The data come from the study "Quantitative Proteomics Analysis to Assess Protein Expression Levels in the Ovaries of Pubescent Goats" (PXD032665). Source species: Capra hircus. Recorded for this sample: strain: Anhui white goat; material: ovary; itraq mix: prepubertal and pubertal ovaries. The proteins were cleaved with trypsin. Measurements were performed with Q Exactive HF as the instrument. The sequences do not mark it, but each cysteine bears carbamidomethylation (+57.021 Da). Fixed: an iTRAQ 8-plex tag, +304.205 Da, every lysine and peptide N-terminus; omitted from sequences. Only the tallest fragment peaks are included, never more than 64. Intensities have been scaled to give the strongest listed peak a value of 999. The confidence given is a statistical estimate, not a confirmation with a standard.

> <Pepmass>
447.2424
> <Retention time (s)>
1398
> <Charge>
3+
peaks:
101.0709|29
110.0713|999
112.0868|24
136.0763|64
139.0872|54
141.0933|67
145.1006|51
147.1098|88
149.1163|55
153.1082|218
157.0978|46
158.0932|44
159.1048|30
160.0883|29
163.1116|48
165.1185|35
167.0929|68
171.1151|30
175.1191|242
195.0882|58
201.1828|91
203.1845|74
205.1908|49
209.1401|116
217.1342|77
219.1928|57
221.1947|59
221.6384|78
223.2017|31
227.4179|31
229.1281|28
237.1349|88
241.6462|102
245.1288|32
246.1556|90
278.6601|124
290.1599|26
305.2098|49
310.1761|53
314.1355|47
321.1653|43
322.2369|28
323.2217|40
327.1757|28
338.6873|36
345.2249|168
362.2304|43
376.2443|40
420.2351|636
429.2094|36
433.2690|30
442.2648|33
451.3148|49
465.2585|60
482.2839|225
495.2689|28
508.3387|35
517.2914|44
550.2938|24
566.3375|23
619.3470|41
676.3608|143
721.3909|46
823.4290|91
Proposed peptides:
  DPFGHHVAR - near certain, 99%
Mods: only the fixed ones; Calculated monoisotopic mass: 1338.7100 Da; Error: -3.4 ppm; Share of listed intensity explained: 63%; Bond coverage: 8 of 8; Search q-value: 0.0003; Measured neutral mass: 1338.705 Da; Stretches of unproven order: none
Annotated peaks:
- 175.1191: y1
- 246.1556: y2
- 345.2249: y3
- 482.2839: y4
- 241.6462: y4++
- 619.3470: y5
- 310.1761: y5++
- 676.3608: y6
- 338.6873: y6++
- 823.4290: y7
- 420.2351: b1
- 517.2914: b2
- 721.3909: b4
- 158.0932: y1-NH3
- 229.1281: y2-NH3
- 465.2585: y4-NH3
- 167.0929: internal GH-CO
- 195.0882: internal GH
- 209.1401: internal HV-CO
- 217.1342: internal PF-CO
- 237.1349: internal HV
- 245.1288: internal PF
- 110.0713: imm H
- 112.0868: imm R-NH3